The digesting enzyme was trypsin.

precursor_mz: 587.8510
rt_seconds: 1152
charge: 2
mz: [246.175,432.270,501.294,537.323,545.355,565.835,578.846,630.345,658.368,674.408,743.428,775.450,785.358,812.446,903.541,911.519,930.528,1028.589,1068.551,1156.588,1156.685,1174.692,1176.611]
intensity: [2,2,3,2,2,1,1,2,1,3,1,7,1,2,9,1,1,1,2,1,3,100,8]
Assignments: 246.175 = y_2 | 432.270 = y_4 | 545.355 = y_5 | 674.408 = y_6 | 775.450 = y_7 | 903.541 = y_8 | 537.323 = y_10++ | 501.294 = b_5 | 630.345 = b_6 | 743.428 = b_7 | 1028.589 = b_10 | 812.446 = b_8-H2O | 911.519 = b_9-H2O | 578.846 = p-H2O++ | 1174.692 = p
Call: TGIKTEISVVK
Confidence in the match: 0.99
Calculated mass: 1173.6969 Da; Precursor error: -8.0 ppm; Share of listed intensity explained: 88%; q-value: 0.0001; Precursor neutral mass: 1173.687 Da